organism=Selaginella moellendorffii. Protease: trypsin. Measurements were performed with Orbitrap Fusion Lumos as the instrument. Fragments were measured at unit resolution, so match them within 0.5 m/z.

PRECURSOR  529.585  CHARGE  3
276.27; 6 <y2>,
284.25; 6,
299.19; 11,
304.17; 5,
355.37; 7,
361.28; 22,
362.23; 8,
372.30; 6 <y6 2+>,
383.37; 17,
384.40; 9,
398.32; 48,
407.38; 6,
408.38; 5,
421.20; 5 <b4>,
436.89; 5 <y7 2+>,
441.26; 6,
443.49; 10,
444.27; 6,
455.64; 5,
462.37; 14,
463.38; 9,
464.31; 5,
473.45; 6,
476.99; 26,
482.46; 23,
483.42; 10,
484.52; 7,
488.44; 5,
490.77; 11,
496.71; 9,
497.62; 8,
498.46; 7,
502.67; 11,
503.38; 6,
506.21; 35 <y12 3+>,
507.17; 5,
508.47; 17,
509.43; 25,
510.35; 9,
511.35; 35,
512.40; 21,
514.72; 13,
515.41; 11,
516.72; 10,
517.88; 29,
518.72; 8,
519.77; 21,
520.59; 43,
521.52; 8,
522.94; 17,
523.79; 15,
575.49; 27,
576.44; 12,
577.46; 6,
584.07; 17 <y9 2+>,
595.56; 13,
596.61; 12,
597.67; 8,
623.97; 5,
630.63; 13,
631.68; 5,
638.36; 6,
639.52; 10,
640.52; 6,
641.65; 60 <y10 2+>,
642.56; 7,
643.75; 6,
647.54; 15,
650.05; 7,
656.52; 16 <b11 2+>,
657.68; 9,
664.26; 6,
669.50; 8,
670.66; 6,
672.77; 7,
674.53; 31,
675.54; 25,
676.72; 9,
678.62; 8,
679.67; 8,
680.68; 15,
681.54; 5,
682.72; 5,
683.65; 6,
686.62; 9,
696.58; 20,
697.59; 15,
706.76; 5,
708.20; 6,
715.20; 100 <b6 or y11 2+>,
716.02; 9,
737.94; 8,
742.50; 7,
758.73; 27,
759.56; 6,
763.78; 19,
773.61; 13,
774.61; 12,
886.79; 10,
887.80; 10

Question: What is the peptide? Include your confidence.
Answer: ASM(+15.99)DFFELPKEEK (prob. 95%)

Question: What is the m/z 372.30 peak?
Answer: The ion y6 2+ accounts for m/z 372.30: the last 6 residues (LPKEEK), charge 2+.

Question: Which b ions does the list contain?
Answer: b4 and b11.

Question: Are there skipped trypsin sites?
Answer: Yes; the enzyme missed 1, after K10.